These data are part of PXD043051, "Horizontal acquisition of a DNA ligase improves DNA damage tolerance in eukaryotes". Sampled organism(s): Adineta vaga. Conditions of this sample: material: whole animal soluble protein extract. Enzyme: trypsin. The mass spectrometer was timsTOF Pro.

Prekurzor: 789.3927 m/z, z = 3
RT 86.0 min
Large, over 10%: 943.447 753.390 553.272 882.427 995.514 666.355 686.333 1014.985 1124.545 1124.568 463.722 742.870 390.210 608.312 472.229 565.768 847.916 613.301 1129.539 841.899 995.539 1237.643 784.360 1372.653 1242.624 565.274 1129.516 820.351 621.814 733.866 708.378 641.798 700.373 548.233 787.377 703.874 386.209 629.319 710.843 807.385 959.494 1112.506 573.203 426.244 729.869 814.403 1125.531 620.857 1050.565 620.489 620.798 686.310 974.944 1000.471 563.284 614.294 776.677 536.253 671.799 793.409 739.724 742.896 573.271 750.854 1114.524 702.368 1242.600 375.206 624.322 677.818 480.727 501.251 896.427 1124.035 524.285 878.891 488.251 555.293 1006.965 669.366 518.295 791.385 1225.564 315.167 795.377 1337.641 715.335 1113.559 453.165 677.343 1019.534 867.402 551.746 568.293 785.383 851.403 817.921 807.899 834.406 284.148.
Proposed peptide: KSN[+0.9840]GGALANEWLELESLYQSR
Estimated probability: 0.90
Molecular formula: C103H160N28O36
Backbone bonds with an ion: 12 of 20
Observed mass: 2365.156 Da
Residues whose order the peaks leave open: K1-L7, Q19-R21
Assignments:
b7^2 315.167
y3 390.210
b10-NH3^2 463.722
b10^2 472.229
y4-NH3 536.253
y4 553.272
b11^2 565.274
b12-NH3^2 613.301
b12^2 621.814
b7 629.319
y5 666.355
b13-NH3^2 677.818
b13^2 686.333
b8 700.373
b14-H2O^2 733.866
b14^2 742.870
y6 753.390
b15^2 807.385
b9 814.403
b16-H2O^2 841.899
y7 882.427
b10 943.447
y8 995.514
b11-NH3 1112.506
y9 1124.568
b11 1129.516
b12-NH3 1225.564
y10 1237.643
b12 1242.600